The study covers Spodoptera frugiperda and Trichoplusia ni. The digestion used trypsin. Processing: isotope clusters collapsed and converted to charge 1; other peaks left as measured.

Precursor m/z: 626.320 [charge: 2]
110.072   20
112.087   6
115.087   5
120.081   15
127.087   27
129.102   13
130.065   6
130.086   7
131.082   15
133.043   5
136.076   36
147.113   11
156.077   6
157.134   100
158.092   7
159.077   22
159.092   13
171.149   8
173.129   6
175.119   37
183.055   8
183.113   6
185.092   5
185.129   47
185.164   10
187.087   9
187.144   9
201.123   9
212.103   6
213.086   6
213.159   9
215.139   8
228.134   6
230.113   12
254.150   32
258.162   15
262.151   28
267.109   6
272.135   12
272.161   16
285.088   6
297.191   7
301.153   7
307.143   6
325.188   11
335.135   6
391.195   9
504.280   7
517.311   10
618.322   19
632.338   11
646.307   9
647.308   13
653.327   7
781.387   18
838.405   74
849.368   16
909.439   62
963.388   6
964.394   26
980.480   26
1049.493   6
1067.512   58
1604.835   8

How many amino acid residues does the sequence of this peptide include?
The peptide is 12 residues long.

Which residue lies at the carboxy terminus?
R (arginine).

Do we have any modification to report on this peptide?
The answer is no.

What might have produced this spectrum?
ALSAAGYNLESR, probability 0.99

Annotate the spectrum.
m/z 112.087: immonium R-NH3
m/z 131.082: int(SA-CO)
m/z 136.076: immonium Y
m/z 157.134: a2+
m/z 158.092: y1-NH3+
m/z 159.077: int(SA)
m/z 173.129: int(LS-CO)
m/z 175.119: y1+
m/z 183.113: int(LS-H2O)
m/z 185.129: b2+
m/z 201.123: int(LS)
m/z 212.103: int(SAA-H2O)
m/z 228.134: int(NL)
m/z 230.113: int(SAA)
m/z 254.150: b3-H2O+
m/z 262.151: y2+
m/z 272.161: b3+
m/z 325.188: b4-H2O+
m/z 335.135: int(GYN)
m/z 391.195: y3+
m/z 504.280: y4+
m/z 618.322: y5+
m/z 781.387: y6+
m/z 838.405: y7+
m/z 909.439: y8+
m/z 980.480: y9+
m/z 1049.493: y10-H2O+
m/z 1067.512: y10+

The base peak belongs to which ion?
The peak at m/z 157.134 is a2+: the first 2 residues (AL), charge 1+, minus CO.